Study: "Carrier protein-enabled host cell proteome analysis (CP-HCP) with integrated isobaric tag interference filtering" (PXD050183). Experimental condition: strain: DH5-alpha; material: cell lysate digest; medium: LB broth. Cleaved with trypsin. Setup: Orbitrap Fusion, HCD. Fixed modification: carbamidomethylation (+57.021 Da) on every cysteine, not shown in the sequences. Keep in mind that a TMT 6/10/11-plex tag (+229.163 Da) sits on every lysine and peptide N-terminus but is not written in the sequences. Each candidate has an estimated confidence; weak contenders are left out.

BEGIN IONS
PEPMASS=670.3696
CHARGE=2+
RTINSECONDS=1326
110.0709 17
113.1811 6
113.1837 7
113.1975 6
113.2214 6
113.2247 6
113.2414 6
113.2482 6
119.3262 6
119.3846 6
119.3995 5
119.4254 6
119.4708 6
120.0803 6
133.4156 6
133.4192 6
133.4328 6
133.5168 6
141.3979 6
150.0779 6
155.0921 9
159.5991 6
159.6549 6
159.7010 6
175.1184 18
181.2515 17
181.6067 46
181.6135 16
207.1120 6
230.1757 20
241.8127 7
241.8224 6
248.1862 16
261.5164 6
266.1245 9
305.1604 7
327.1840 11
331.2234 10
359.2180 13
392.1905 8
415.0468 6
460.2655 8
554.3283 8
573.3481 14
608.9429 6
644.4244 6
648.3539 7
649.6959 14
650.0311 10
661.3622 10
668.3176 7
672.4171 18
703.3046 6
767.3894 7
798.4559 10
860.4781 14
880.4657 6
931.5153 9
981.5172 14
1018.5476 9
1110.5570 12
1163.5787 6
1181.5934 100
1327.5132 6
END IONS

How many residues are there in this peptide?
The peptide has 10 residues.

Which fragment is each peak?
175.1184 y1 +R | 668.3176 y6 | 767.3894 y7 +V | 880.4657 y8 +I | 981.5172 y9 +T | 359.2180 b1 +E | 460.2655 b2 +T | 573.3481 b3 +I | 672.4171 b4 +V | 860.4781 b6 +MG | 931.5153 b7 +A | 1018.5476 b8 +S | 305.1604 y2-NH3 | 392.1905 y3-NH3 | 331.2234 a1 | 644.4244 a4 | 661.3622 precursor-H2O^2 | 120.0803 immonium F

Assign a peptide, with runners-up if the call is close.
1) ETIVMGASFR [99%]

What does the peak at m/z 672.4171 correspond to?
Ion: b4. m/z: 672.4171. Corresponds to the first 4 residues (ETIV), charge 1+.

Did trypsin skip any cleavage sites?
Missed sites: 0.